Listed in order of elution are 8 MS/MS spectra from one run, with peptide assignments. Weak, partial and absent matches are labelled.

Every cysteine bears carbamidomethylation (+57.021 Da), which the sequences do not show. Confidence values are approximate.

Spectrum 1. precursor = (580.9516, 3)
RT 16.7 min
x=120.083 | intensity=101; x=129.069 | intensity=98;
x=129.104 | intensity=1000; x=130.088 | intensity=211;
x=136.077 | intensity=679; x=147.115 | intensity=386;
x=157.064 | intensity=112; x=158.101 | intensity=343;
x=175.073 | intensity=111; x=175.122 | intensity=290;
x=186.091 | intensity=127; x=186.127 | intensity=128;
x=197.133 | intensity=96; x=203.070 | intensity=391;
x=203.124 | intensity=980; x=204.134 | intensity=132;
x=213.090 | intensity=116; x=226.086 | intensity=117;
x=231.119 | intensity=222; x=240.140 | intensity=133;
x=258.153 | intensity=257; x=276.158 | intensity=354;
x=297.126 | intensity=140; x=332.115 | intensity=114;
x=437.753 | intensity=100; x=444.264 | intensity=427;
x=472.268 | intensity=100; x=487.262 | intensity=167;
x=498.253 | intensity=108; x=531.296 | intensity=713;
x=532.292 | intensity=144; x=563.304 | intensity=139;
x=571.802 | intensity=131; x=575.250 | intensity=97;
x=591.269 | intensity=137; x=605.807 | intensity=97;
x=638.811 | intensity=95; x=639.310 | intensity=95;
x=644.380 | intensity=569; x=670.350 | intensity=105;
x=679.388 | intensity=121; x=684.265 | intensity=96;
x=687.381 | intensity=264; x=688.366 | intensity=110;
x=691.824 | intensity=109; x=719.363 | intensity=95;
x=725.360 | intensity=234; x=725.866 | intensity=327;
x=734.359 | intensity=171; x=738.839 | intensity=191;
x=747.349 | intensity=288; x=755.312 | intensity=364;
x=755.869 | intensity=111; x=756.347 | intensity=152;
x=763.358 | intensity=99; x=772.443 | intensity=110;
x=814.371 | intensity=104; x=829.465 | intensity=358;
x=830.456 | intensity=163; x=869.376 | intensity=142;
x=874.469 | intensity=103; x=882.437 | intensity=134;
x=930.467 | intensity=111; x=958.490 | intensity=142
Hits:
- MVQEAEK[Carbamyl]YKAEDEK - 0.50
- [Carbamyl]-MVQEAEKYKAEDEK - 0.15
- none of these - 0.35
The peaks do not settle the modification site.
Neutral mass: 1739.833 Da
Peak annotations (top candidate): {"129.104": "y1-H2O", "130.088": "y1-NH3", "136.077": "imm. Y", "147.115": "y1", "203.124": "a2", "231.119": "b2", "276.158": "y2", "591.269": "y5", "691.824": "y11^2+", "719.363": "y6", "747.349": "y12-NH3^2+", "755.869": "y12^2+", "882.437": "y7"}

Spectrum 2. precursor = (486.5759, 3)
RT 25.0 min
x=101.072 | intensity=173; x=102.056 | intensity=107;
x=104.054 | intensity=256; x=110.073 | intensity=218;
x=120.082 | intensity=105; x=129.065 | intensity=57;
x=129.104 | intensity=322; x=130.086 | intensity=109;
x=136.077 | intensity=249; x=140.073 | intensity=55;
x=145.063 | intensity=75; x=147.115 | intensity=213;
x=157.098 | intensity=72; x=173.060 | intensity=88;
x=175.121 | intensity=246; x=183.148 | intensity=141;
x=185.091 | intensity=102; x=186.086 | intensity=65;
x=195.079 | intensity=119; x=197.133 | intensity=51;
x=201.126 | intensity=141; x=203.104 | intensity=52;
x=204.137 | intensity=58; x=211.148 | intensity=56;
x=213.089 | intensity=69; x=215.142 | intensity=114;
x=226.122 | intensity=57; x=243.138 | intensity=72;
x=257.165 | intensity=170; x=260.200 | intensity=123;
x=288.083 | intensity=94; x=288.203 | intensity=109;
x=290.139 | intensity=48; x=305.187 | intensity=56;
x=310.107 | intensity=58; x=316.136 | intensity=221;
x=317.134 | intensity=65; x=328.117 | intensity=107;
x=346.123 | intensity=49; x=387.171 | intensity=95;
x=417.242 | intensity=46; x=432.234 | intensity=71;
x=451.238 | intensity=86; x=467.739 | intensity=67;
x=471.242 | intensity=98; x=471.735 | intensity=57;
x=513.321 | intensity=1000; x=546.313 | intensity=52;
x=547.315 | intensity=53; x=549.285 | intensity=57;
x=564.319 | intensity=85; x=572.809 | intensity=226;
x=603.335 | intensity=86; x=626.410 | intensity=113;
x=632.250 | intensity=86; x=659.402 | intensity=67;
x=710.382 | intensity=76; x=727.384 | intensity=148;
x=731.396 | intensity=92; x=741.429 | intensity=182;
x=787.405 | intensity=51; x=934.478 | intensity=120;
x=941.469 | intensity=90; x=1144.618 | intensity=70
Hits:
- DHHGNAVYLFER - 0.75
- none of these - 0.25
Neutral mass: 1456.706 Da
Peak annotations: {"102.056": "imm. E", "110.073": "imm. H", "120.082": "imm. F", "136.077": "imm. Y", "175.121": "y1", "226.122": "y3^2+", "451.238": "y3", "546.313": "y4-H2O", "564.319": "y4", "632.250": "b6", "727.384": "y5"}

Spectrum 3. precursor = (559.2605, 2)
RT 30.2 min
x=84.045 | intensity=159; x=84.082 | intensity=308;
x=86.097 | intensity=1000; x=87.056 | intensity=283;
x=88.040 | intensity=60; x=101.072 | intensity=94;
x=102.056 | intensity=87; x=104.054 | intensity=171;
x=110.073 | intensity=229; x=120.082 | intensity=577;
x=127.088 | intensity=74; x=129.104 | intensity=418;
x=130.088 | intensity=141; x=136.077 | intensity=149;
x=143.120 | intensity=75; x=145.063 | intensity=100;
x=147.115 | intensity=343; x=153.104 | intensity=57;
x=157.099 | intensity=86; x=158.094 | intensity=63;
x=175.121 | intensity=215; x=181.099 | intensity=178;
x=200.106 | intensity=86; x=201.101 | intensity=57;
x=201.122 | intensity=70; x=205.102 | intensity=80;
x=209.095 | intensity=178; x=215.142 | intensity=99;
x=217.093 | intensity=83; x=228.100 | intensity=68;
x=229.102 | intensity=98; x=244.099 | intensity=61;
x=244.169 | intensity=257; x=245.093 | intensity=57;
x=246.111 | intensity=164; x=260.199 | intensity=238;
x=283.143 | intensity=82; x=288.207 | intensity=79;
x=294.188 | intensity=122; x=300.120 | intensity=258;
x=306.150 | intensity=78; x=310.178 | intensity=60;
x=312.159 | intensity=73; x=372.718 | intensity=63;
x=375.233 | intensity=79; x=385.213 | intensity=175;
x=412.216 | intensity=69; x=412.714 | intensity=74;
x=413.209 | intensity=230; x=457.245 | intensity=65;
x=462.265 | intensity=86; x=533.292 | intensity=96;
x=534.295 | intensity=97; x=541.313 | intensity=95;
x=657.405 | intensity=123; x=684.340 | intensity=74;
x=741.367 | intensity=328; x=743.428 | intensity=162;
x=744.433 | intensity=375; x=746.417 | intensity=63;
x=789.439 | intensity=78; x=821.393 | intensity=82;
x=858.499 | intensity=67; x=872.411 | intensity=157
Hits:
- SGTMGFNEFK - 0.99
Calculated monoisotopic mass: 1116.4910 Da; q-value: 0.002; Neutral mass: 1116.506 Da; Order taken from the database: S1-G2, F6-E8
Peak annotations: {"84.045": "imm. E-H2O", "84.082": "imm. K-NH3", "87.056": "imm. N", "102.056": "imm. E", "104.054": "imm. M", "120.082": "imm. F", "129.104": "y1-H2O", "130.088": "y1-NH3", "145.063": "b2", "147.115": "y1", "228.100": "b3-H2O", "246.111": "b3", "294.188": "y2", "684.340": "y5", "741.367": "y6", "872.411": "y7"}

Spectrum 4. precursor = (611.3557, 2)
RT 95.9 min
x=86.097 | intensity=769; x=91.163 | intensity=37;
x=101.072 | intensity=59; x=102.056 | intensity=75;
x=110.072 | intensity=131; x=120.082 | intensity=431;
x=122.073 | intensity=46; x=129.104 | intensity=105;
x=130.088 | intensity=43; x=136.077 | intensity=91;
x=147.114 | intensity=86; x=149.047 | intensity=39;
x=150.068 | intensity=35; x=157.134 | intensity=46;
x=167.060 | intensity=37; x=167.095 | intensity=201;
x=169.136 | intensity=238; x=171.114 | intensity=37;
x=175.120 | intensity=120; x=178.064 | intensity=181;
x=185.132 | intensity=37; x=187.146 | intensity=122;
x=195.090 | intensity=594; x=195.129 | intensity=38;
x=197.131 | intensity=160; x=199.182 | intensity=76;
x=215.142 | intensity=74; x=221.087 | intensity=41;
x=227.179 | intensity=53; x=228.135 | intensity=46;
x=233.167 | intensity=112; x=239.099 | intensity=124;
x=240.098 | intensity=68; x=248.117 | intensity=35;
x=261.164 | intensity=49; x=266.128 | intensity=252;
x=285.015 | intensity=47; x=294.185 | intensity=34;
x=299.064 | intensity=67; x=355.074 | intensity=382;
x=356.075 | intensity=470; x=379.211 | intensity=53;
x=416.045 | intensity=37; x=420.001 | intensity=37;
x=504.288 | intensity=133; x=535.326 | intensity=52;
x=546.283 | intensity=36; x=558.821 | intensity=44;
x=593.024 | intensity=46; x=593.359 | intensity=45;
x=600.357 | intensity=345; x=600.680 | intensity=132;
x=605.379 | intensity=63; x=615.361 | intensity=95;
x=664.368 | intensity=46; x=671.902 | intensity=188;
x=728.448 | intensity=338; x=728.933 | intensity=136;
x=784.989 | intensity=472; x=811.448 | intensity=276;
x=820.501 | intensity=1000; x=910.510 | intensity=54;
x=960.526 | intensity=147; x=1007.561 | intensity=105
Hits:
- LTPVFEGLAFK - 0.95
Calculated monoisotopic mass: 1220.6805 Da; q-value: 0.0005; Neutral mass: 1220.697 Da; Order taken from the database: L1-T2, G7-A9
Peak annotations: {"86.097": "imm. L/I", "102.056": "imm. E", "120.082": "imm. F", "129.104": "y1-H2O", "130.088": "y1-NH3", "147.114": "y1", "187.146": "a2", "197.131": "b2-H2O", "215.142": "b2", "294.185": "y2", "504.288": "y9^2+", "535.326": "y5", "546.283": "y10-NH3^2+", "664.368": "y6", "811.448": "y7", "910.510": "y8", "1007.561": "y9"}

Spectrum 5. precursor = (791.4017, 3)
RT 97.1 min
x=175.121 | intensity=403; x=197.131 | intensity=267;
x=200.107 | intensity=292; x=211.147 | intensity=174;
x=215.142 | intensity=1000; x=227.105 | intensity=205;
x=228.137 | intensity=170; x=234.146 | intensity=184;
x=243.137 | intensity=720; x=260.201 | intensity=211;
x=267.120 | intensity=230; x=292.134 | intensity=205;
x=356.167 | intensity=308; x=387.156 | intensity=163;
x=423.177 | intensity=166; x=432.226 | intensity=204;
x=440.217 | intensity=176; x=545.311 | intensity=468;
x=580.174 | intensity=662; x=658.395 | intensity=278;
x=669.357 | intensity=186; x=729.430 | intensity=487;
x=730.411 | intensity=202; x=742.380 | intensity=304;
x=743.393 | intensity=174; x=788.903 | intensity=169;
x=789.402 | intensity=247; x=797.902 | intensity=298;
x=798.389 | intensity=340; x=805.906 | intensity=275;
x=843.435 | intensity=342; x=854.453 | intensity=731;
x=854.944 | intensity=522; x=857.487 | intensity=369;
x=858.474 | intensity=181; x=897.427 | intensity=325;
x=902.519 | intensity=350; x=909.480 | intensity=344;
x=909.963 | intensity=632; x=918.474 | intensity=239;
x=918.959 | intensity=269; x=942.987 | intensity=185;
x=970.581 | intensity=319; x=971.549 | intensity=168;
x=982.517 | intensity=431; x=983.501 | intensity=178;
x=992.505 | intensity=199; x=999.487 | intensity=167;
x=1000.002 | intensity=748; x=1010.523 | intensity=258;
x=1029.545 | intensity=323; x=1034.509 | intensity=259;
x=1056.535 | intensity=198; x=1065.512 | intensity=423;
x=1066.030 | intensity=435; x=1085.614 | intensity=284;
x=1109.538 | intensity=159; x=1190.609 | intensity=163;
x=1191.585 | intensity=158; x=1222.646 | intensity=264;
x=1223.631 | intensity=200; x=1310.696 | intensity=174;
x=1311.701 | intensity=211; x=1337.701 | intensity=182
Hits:
- ELMYQLEQDHDLQAILQER - 0.99
Calculated monoisotopic mass: 2371.1478 Da; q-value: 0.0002; Neutral mass: 2371.183 Da; Order taken from the database: E1-L2, E7-Q8, Q17-E18
Peak annotations: {"175.121": "y1", "200.107": "int. QA", "215.142": "a2", "243.137": "b2", "292.134": "int. YQ", "356.167": "b3-H2O", "423.177": "int. MYQ", "432.226": "y3", "545.311": "y4", "658.395": "y5", "669.357": "y11^2+", "729.430": "y6", "788.903": "y13-H2O^2+", "789.402": "y13-NH3^2+", "797.902": "y13^2+", "854.453": "y14^2+", "857.487": "y7", "909.480": "y15-H2O^2+", "909.963": "y15-NH3^2+", "918.474": "y15^2+", "970.581": "y8", "1000.002": "y16^2+", "1056.535": "y17-H2O^2+", "1065.512": "y17^2+", "1085.614": "y9", "1222.646": "y10", "1337.701": "y11"}

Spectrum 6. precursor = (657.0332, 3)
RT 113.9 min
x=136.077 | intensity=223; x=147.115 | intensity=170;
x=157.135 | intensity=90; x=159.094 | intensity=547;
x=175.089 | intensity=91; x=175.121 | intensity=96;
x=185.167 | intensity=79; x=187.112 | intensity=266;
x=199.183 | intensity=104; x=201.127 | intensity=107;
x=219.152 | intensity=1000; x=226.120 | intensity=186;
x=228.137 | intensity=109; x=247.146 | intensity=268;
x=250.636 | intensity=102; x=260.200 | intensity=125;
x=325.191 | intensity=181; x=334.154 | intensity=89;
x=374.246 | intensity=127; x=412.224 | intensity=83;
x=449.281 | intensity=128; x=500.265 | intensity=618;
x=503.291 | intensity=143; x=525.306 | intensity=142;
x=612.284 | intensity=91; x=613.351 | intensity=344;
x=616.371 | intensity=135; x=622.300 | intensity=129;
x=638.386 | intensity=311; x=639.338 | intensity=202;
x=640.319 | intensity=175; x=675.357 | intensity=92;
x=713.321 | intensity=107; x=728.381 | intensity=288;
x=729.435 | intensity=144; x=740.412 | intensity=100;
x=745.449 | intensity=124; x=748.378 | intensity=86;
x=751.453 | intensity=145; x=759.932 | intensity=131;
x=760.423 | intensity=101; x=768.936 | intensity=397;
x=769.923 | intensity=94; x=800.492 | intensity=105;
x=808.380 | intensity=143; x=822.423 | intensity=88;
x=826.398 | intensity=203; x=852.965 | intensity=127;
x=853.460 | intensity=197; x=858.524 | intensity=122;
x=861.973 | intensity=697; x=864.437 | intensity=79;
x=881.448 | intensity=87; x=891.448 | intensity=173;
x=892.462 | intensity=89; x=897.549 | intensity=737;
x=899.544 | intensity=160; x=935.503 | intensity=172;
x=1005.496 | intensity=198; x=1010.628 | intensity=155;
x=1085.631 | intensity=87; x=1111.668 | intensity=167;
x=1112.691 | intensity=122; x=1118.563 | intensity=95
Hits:
- VFWGSGSHTLPALLENLK - 0.99
Calculated monoisotopic mass: 1968.0469 Da; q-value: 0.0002; Neutral mass: 1968.078 Da; Order taken from the database: S5-H8, A12-L13
Peak annotations: {"147.115": "y1", "159.094": "imm. W", "219.152": "a2", "228.137": "int. NL", "247.146": "b2", "260.200": "y2", "374.246": "y3", "449.281": "y8^2+", "503.291": "y4", "616.371": "y5", "740.412": "y14^2+", "759.932": "y15-H2O^2+", "760.423": "y15-NH3^2+", "768.936": "y15^2+", "800.492": "y7", "852.965": "y16-H2O^2+", "853.460": "y16-NH3^2+", "861.973": "y16^2+", "897.549": "y8", "935.503": "y17^2+", "1010.628": "y9", "1111.668": "y10"}

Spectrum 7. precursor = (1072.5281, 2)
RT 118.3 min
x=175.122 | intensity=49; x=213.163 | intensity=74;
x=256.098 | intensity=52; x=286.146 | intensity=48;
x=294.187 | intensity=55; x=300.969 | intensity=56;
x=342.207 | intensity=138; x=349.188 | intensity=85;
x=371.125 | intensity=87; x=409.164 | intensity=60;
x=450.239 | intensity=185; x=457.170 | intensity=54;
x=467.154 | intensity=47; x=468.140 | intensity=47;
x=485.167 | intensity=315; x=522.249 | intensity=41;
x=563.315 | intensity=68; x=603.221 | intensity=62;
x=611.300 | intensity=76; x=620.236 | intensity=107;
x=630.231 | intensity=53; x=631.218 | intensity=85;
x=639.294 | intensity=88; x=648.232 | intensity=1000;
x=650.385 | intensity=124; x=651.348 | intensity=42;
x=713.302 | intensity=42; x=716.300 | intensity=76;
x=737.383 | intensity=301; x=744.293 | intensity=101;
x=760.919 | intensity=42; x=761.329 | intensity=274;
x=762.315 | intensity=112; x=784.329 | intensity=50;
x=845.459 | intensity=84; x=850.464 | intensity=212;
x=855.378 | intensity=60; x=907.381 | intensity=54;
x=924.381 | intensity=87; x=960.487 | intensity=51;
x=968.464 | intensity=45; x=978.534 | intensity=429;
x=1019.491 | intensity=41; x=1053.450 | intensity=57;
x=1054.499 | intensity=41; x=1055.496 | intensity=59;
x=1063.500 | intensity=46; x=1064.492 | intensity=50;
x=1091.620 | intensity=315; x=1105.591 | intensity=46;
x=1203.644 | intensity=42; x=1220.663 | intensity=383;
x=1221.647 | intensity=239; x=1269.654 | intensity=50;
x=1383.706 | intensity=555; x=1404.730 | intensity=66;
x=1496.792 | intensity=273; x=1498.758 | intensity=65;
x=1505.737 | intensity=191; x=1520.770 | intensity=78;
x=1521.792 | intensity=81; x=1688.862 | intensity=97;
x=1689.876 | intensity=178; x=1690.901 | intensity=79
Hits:
- TN[Ammonia-loss]GDNYLYEIQLSSITSSR - 0.70
- none of these - 0.30
Neutral mass: 2143.042 Da
Peak annotations: {"175.122": "y1", "256.098": "b3", "349.188": "y3", "371.125": "b4", "450.239": "y4", "457.170": "a5", "467.154": "b5-H2O", "468.140": "b5-NH3", "485.167": "b5", "563.315": "y5", "620.236": "a6", "630.231": "b6-H2O", "631.218": "b6-NH3", "648.232": "b6", "737.383": "y7", "744.293": "b7-NH3", "761.329": "b7", "850.464": "y8", "924.381": "b8", "978.534": "y9", "1063.500": "parent-H2O^2+", "1091.620": "y10", "1203.644": "y11-NH3", "1220.663": "y11", "1383.706": "y12", "1496.792": "y13"}

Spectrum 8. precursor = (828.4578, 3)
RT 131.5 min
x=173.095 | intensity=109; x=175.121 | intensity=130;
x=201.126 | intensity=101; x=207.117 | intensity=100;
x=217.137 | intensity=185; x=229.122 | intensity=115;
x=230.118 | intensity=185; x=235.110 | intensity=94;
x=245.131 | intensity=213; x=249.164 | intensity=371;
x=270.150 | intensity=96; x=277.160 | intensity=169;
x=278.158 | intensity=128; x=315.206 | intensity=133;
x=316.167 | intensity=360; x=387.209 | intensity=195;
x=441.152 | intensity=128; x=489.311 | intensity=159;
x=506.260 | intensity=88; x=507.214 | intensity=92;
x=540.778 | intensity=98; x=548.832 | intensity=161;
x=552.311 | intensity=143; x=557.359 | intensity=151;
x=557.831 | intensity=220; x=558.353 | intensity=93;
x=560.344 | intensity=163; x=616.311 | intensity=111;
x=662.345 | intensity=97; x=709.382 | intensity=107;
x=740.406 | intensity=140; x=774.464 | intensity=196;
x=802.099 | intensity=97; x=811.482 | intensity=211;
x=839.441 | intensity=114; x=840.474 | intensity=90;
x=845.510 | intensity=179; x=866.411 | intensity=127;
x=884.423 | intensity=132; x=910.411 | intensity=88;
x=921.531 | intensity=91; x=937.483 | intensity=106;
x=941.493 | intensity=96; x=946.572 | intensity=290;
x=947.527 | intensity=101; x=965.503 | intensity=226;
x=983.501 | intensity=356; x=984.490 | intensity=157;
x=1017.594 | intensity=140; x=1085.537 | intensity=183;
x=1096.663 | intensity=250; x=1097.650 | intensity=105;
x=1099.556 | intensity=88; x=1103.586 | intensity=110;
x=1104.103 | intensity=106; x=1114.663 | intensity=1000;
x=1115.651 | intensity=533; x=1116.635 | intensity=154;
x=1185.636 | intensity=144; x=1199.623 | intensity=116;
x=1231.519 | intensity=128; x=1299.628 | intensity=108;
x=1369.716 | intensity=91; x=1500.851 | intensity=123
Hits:
- TAGIYGASYVPFAAPATATIATLQK - 0.99
Calculated monoisotopic mass: 2482.3108 Da; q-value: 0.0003; Neutral mass: 2482.352 Da; Order taken from the database: T1-A2, I4-Y5, G6-Y9, P11-A14, T19-I20, T22-K25
Peak annotations: {"173.095": "b2", "230.118": "b3", "316.167": "int. PFA", "387.209": "int. PFAA", "489.311": "y4", "506.260": "b5", "548.832": "y11-H2O^2+", "557.831": "y11^2+", "560.344": "y5", "616.311": "b7-H2O", "774.464": "y7", "845.510": "y8", "866.411": "b9-H2O", "884.423": "b9", "946.572": "y9", "983.501": "b10", "1017.594": "y10", "1096.663": "y11-H2O", "1097.650": "y11-NH3", "1114.663": "y11", "1369.716": "b14", "1500.851": "y15"}

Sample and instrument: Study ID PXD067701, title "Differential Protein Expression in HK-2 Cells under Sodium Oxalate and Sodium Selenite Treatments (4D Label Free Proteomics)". Taxonomy: Homo sapiens. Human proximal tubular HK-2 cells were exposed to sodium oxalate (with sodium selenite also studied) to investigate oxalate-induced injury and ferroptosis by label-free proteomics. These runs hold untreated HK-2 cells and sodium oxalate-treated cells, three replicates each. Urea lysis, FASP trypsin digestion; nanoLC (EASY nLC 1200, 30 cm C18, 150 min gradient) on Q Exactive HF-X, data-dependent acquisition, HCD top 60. Sample details: strain: HK-2; material: cells. The digest was prepared with trypsin. How were the ions fragmented? By HCD.